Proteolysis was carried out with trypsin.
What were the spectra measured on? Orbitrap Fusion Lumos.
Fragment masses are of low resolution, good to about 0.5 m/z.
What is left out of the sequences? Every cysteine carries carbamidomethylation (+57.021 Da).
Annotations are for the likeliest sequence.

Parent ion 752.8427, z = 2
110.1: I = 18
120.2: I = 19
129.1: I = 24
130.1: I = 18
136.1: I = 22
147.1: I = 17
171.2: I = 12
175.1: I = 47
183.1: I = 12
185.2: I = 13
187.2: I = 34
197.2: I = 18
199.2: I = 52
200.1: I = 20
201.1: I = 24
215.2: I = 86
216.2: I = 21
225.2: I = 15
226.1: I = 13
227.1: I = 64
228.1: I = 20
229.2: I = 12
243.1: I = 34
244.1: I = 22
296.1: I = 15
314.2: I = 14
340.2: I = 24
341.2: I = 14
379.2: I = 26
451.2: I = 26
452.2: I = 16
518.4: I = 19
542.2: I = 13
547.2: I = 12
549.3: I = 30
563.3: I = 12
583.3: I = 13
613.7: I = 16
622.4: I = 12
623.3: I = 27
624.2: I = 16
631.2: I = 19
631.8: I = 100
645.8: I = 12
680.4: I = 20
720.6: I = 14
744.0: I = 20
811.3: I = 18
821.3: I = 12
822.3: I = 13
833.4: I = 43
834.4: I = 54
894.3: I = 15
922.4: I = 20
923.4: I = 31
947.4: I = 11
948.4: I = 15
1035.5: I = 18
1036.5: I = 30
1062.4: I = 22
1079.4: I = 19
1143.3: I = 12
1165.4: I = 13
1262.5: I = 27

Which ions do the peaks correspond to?
120.2 immonium F, 175.1 y1, 187.2 a2, 197.2 b2-H2O, 215.2 b2, 379.2 y3, 547.2 b5, 549.3 y5, 645.8 y11++, 680.4 y6, 744.0 precursor-H2O++, 811.3 y7, 1143.3 y10

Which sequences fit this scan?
{"TLM[+15.9949]GQM[+15.9949]MMGIFGR": "90%", "TLM[+15.9949]GQMM[+15.9949]MGIFGR": "5%"}
The doubt is over which residue is modified.

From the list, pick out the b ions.
b2 and b5.

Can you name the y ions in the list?
y1, y3, y5, y6, y7, y10 and y11.